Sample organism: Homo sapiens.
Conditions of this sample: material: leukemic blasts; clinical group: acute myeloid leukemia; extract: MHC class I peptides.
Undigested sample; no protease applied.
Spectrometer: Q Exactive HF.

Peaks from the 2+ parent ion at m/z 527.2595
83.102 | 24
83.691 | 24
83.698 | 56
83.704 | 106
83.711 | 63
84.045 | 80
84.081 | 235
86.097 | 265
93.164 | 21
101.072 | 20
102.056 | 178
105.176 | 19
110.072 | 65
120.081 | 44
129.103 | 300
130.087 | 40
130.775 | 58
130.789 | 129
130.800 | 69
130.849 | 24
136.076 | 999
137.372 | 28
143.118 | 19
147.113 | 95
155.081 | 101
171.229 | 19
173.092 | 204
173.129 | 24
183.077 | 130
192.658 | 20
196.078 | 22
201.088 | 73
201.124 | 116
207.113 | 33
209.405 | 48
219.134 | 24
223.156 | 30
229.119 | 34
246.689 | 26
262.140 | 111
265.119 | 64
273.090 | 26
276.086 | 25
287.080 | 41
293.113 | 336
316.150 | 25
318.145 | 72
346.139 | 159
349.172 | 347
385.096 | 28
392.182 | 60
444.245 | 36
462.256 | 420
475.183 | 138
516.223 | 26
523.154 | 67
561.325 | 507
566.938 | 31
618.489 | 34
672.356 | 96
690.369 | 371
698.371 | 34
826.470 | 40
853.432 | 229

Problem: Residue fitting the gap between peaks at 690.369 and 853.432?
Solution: The residue mass of tyrosine (Y) is 163.063, which matches the gap of 163.063.

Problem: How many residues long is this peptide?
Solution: 9 residues long.

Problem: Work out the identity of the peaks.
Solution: {"147.113": "y1 +K", "262.140": "y2 +D", "349.172": "y3 +S", "462.256": "y4 +L", "561.325": "y5 +V", "690.369": "y6 +E", "853.432": "y7 +Y", "201.088": "b2 +EA", "129.103": "y1-H2O", "130.087": "y1-NH3", "444.245": "y4-H2O", "672.356": "y6-H2O", "183.077": "b2-H2O", "346.139": "b3-H2O", "475.183": "b4-H2O", "102.056": "a1", "173.092": "a2", "173.129": "internal-LS-CO", "201.124": "internal-LS", "229.119": "internal-EV", "265.119": "internal-YE-CO", "293.113": "internal-YE", "316.150": "internal-LSD", "392.182": "internal-YEV", "84.045": "E-H2O immonium", "84.081": "K-NH3 immonium", "86.097": "L/I immonium", "136.076": "Y immonium"}

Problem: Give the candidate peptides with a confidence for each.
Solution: EAYEVLSDK
Certainty: firm, 99%

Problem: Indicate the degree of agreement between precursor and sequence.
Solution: +1.7 ppm, based on a calculated m/z of 527.2586.